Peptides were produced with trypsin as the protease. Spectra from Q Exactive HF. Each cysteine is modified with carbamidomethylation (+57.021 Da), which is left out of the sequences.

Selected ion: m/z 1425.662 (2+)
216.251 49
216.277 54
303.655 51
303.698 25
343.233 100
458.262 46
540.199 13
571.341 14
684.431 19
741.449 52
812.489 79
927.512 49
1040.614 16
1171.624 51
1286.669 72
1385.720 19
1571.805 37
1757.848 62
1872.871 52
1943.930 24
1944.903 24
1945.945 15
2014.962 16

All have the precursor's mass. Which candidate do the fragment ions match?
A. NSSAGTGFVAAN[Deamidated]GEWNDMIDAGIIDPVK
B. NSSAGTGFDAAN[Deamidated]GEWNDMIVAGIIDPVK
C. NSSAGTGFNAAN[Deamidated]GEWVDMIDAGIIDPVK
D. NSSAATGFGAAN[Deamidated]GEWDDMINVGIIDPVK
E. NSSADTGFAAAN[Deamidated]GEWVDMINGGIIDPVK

Answer: C
Matched b and y fragment ions: 10 for A, 6 for B, 16 for C, 5 for D and 5 for E.

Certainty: good, 95%
Matched peaks: y3 343.23, y4 458.26, y5 571.34, y6 684.43, y7 741.45, y8 812.49, y9 927.51, y10 1040.61, y11 1171.62, y12 1286.67, y13 1385.72, y14 1571.81, y16 1757.85, y17 1872.87, y18 1943.93, y19 2014.96